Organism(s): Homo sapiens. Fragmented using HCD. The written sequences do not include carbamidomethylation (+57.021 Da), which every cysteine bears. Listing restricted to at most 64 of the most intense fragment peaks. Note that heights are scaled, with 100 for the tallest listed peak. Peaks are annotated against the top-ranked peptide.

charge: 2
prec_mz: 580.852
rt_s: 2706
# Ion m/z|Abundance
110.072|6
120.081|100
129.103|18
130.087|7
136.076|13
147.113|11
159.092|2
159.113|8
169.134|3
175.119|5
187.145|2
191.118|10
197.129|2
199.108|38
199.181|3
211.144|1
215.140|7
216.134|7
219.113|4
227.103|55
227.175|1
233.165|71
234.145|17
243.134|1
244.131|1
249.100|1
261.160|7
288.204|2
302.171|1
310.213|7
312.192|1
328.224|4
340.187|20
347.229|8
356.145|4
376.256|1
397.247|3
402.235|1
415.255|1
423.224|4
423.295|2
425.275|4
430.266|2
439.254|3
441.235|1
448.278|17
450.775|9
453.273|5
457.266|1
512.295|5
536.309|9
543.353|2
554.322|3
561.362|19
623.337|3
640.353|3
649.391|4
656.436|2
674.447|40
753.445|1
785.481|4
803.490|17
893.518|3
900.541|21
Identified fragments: 147.113 (y1); 234.145 (y2); 347.229 (y3); 448.278 (y4); 561.362 (y5); 674.447 (y6); 803.490 (y7); 900.541 (y8); 450.775 (y8 2+); 261.160 (b2); 129.103 (y1-H2O); 130.087 (y1-NH3); 216.134 (y2-H2O); 430.266 (y4-H2O); 543.353 (y5-H2O); 656.436 (y6-H2O); 785.481 (y7-H2O); 233.165 (a2); 187.145 (internal IT-CO); 197.129 (internal IT-H2O); 199.108 (internal PE-CO); 199.181 (internal II-CO); 211.144 (internal LP); 215.140 (internal IT); 227.103 (internal PE); 227.175 (internal II); 243.134 (internal EI); 302.171 (internal TLS); 310.213 (internal IIT-H2O); 328.224 (internal IIT); 340.187 (internal LPE); 415.255 (internal ITLS); 453.273 (internal LPEI); 457.266 (internal EIIT); 554.322 (internal PEIIT); 120.081 (imm F)
ID: FLPEIITLSK
Probability: 99%
PTMs: none | Formula: C56H93N11O15 | Share of listed intensity explained: 83% | Protein: Cytoplasmic dynein 1 heavy chain 1 (DYNC1H1, Q14204) | Protein's organism: Homo sapiens